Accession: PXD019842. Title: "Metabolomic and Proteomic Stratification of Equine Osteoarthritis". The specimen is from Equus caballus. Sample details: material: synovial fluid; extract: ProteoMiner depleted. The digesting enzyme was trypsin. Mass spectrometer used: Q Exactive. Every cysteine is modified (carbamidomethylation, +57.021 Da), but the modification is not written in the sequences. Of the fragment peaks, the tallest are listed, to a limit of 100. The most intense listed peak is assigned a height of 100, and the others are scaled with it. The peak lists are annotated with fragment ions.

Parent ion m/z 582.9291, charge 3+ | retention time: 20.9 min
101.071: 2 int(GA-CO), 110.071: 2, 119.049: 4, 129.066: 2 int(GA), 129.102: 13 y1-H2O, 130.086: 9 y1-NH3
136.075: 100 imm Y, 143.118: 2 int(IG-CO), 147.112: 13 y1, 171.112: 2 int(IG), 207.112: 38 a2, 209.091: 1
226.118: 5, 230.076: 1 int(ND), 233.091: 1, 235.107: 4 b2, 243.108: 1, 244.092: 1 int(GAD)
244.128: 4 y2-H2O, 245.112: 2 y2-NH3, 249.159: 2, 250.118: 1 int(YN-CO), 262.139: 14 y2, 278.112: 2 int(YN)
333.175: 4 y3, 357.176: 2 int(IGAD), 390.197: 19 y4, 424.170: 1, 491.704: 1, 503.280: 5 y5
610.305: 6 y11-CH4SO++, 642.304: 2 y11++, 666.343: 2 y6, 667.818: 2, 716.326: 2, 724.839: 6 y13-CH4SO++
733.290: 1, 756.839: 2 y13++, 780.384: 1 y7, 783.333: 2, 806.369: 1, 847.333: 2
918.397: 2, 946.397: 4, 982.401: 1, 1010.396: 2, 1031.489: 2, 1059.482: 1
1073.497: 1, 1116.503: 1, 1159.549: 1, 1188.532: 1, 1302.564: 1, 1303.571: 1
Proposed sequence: AYNDM(ox)REANYIGADK, 99%
Mods: oxidation on M5
Theoretical neutral mass: 1745.7679 Da
Share of listed intensity explained: 84%
Cleavages seen: 9 of 14
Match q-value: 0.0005
Neutral mass: 1745.765 Da
Order not shown by the fragments: A1-Y2, N3-D4, M5-A8